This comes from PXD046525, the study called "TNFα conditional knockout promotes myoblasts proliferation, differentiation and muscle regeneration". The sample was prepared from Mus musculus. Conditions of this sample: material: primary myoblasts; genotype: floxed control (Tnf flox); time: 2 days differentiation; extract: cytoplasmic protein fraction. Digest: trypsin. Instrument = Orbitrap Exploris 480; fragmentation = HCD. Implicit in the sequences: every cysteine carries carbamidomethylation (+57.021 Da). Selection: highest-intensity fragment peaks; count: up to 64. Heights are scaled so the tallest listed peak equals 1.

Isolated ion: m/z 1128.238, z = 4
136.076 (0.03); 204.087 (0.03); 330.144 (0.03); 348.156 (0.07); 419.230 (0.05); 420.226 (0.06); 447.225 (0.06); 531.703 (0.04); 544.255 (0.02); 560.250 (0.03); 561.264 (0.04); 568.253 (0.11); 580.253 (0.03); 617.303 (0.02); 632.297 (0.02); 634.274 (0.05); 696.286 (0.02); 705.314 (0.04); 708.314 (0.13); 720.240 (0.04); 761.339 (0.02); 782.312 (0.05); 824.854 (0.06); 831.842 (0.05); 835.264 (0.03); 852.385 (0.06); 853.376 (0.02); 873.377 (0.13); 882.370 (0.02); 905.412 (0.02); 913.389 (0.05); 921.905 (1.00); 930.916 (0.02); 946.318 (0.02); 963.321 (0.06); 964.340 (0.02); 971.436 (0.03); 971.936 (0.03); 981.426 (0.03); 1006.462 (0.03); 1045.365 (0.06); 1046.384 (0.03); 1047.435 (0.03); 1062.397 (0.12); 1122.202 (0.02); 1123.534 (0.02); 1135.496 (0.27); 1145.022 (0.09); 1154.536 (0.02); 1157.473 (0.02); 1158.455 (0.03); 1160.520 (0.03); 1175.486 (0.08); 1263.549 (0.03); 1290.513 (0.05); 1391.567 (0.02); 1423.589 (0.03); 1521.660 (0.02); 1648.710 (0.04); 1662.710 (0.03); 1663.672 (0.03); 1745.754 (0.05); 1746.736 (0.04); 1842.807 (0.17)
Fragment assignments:
136.076 immonium Y
330.144 int(PSY-H2O)
348.156 int(PSY)
420.226 int(PPPQ)
447.225 int(PSYV)
568.253 y10++
580.253 int(PPPQC)
634.274 y5
705.314 y6
708.314 int(PPPQCQ)
720.240 b6
824.854 y14++
835.264 b7
852.385 y7
873.377 y15++
913.389 y16-NH3++
921.905 y16++
946.318 b8-NH3
963.321 b8
971.436 y17++
971.936 y17++ isotope
981.426 y8
1045.365 b9-NH3
1062.397 b9
1135.496 y10
1145.022 y20++
1157.473 b10-H2O
1158.455 b10-NH3
1175.486 b10
1263.549 y11
1290.513 b11
1391.567 b12
1423.589 y12
1648.710 y14
1745.754 y15
1842.807 y16
Assignment: QCACAEDQVLDTDGVTCLANPSYVPPPQCQPGEFACANNR
Chance of being right: 90%
Modified residues: only the fixed ones
Chemical formula: C185H285N55O67S5
Matched intensity: 80%
Cleavages seen: 19 of 39
Source protein: Prolow-density lipoprotein receptor-related protein 1 (Lrp1, Q91ZX7)
Location: 827-866
Species: Mus musculus
Measured neutral mass: 4508.923 Da